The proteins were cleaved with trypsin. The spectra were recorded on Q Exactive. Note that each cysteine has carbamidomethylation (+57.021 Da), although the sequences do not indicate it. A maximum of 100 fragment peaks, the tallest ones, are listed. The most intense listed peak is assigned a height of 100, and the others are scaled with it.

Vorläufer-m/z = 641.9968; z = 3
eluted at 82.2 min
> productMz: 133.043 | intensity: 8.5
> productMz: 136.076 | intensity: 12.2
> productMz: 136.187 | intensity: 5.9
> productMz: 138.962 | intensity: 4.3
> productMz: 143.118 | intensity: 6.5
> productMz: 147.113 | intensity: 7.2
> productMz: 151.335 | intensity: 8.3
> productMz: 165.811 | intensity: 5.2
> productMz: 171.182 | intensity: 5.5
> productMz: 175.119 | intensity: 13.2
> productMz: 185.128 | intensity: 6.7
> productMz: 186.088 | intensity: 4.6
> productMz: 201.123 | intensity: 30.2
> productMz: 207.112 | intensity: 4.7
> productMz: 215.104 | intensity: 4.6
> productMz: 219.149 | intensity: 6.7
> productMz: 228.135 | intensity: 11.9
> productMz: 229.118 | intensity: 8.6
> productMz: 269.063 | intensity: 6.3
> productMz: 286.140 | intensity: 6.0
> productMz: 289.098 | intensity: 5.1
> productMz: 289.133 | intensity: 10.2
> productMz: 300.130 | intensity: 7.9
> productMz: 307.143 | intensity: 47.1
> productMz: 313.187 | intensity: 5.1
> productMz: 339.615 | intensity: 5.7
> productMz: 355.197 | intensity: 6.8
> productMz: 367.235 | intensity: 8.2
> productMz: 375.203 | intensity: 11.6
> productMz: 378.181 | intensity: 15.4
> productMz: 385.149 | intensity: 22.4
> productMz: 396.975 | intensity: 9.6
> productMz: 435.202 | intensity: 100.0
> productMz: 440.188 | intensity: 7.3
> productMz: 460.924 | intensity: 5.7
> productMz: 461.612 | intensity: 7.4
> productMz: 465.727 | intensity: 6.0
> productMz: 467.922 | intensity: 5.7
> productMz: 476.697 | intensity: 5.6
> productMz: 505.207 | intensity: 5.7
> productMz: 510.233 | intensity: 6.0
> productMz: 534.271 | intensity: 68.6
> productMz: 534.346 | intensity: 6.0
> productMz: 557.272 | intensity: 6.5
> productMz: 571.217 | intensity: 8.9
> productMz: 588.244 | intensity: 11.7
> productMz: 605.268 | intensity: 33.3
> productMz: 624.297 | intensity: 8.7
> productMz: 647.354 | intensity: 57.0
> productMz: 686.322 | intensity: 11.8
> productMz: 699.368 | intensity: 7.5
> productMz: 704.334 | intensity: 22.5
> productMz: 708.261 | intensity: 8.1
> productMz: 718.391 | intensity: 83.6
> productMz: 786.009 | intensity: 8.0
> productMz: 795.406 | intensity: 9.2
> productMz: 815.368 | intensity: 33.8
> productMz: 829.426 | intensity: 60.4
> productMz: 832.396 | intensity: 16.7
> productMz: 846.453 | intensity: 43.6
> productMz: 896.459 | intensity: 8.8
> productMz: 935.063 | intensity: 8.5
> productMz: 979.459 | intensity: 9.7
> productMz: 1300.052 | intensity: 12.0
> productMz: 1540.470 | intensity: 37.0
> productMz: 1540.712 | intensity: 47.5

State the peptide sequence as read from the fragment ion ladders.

With a charge of 3+, the precursor at m/z 641.9968 amounts to 1922.969 Da as a neutral molecule.

From a start of water plus a proton (19.018), the y ions read from the C-terminal end:
y1 147.113: +128.095 = K
y2 307.143: +160.030 = C(+57.02)
y3 378.181: +71.038 = A
y4 435.202: +57.021 = G
y5 534.271: +99.069 = V
y6 647.354: +113.083 = L/I
y7 718.391: +71.037 = A
y8 846.453: +128.062 = Q
From the last y ion to the intact peptide (MH+): 1077.52 = a stretch that the mass alone does not identify

For the b series, read from the N-terminus and start from a proton (1.007):
b? 605.268: +604.261 = a stretch that the mass alone does not identify
b? 704.334: +99.066 = V
b? 832.396: +128.062 = Q
b? 979.459: +147.063 = F

b 979.459 plus y 846.453 differs from the neutral mass plus two protons by 99.07 = V

That gives (604.261 Da)VQFVQALVGACK; these steps do not settle the rest. Read L as L or I.

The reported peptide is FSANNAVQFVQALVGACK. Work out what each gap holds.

604.261 = FSANNA (calculated 604.261)
Total: 1922.967 Da calculated, 1922.969 Da from the precursor.

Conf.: high
Peak annotations:
- 133.043: imm. C(cam)
- 147.113: y(1)
- 185.128: AL internal
- 186.088: AN internal
- 207.112: a(2)
- 228.135: VQ internal
- 289.098: GAC internal
- 289.133: y(2)-H2O
- 300.130: ANN internal
- 307.143: y(2)
- 313.187: QAL internal
- 375.203: VQF internal
- 378.181: y(3)
- 435.202: y(4)
- 534.271: y(5)
- 588.244: b(6)-NH3
- 605.268: b(6)
- 647.354: y(6)
- 686.322: b(7)-H2O
- 704.334: b(7)
- 718.391: y(7)
- 815.368: b(8)-NH3
- 829.426: y(8)-NH3
- 832.396: b(8)
- 846.453: y(8)
- 979.459: b(9)